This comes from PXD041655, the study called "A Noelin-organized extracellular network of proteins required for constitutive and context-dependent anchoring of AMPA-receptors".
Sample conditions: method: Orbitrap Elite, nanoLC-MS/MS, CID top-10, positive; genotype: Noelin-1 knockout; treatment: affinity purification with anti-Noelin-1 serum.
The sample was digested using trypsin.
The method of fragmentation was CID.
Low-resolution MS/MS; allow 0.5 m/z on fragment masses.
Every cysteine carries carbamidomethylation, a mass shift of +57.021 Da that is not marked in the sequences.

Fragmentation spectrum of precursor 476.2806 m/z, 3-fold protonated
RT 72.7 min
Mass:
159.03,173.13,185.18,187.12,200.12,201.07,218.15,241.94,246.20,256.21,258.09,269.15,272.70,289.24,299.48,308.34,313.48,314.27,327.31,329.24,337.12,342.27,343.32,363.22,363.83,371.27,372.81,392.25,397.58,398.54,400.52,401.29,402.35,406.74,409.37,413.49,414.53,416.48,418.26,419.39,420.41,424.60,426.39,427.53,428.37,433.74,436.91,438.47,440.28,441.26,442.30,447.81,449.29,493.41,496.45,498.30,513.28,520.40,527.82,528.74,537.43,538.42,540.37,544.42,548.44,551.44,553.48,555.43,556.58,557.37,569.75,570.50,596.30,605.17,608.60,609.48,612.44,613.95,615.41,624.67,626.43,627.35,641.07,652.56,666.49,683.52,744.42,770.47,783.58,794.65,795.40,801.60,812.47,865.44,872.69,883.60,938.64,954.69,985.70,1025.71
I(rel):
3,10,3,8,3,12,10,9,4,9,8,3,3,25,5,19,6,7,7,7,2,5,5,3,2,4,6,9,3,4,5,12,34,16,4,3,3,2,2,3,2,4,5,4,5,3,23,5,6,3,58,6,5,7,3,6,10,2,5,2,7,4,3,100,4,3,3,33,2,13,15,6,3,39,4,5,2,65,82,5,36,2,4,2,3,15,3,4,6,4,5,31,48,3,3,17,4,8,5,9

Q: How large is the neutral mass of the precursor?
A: 1425.820 Da. Working: subtract the proton mass 1.00728 from the m/z, then multiply by 3.

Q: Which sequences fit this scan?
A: QLAELAGSRGRLR
Confidence: 99%

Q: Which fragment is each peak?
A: 442.30 b4; 626.43 b6; 555.43 b5; 801.60 y7; 436.91 y8²⁺; 683.52 b7; 401.29 y7²⁺; 392.25 y7-H2O²⁺; 493.41 y9²⁺; 537.43 b5-H2O; 372.81 y6²⁺; 426.39 y3-H2O; 985.70 y9; 770.47 b8; 872.69 y8; 556.58 b5 isotope; 627.35 b6 isotope

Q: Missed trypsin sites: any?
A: The count is 2, after R9 and R11.